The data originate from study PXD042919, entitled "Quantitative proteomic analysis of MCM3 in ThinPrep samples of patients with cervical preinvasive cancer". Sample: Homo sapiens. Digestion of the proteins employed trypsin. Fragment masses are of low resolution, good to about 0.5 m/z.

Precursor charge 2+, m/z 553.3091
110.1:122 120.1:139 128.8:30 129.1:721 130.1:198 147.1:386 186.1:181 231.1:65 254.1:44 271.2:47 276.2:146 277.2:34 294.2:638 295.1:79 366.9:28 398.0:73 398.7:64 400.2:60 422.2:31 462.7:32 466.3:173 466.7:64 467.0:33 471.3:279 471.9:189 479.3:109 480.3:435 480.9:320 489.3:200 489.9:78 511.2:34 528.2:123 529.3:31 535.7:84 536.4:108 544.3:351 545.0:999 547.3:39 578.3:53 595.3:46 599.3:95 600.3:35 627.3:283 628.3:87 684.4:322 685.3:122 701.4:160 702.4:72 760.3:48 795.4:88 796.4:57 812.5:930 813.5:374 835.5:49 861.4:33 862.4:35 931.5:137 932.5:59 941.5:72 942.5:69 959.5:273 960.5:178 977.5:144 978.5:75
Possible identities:
1) NREQVGKFK [secure, 99%]
Calculated monoisotopic mass: 1104.6040 Da | Explained intensity: 60% | Bond coverage: 7 of 8 | Organism: Homo sapiens
Ion assignments: [(812.5, "b7"), (129.1, "y1-H2O"), (294.2, "y2"), (480.3, "b8²⁺"), (147.1, "y1"), (813.5, "b7 iso1"), (544.3, "p-H2O²⁺"), (684.4, "b6"), (627.3, "b5"), (959.5, "b8"), (960.5, "b8 iso1"), (276.2, "y2-H2O"), (120.1, "immonium F"), (931.5, "a8"), (528.2, "b4"), (685.3, "b6 iso1"), (479.3, "y4"), (599.3, "a5"), (795.4, "b7-NH3"), (628.3, "b5 iso1"), (941.5, "b8-H2O"), (400.2, "b3"), (796.4, "b7-NH3 iso1"), (578.3, "y5"), (835.5, "y7"), (271.2, "b2"), (254.1, "b2-NH3"), (511.2, "b4-NH3"), (529.3, "b4 iso1"), (422.2, "y3")]